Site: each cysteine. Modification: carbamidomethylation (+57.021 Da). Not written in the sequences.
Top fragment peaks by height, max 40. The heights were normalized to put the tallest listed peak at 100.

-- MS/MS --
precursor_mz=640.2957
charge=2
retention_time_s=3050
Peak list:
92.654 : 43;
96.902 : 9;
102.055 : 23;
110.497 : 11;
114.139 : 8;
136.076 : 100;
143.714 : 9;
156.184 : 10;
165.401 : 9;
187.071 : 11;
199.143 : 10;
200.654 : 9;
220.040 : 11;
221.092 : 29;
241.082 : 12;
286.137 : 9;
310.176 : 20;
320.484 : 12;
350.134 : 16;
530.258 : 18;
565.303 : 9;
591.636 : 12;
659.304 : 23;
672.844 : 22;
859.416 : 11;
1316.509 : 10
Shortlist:
- YGEATVEGYYK | 99%
PTMs: none | Molecular formula: C59H82N12O20 | Theoretical neutral mass: 1278.5768 Da | Precursor mass error: +0.0 ppm | Backbone bonds with an ion: 6 of 10 | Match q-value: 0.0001 | Protein match: Phosphoacetylglucosamine mutase (PGM3, A0A671WXV4) | Protein positions: 181-191 | Protein's organism: Sparus aurata | Order taken from the database: Y1-G2, T5-V6, G8-Y9, Y10-K11
Fragment assignments:
| m/z | ion |
|---|---|
| 310.176 | y2 |
| 530.258 | y4 |
| 659.304 | y5 |
| 859.416 | y7 |
| 221.092 | b2 |
| 350.134 | b3 |
| 187.071 | internal-GE |
| 286.137 | internal-VEG |
| 102.055 | E immonium |
| 136.076 | Y immonium |

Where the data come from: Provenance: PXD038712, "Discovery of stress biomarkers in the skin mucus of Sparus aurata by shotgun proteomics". Origin (species): Sparus aurata. The sample: material: skin mucus; treatment: hypoxia. Enzyme used for proteolysis: trypsin. These spectra were measured on Q Exactive.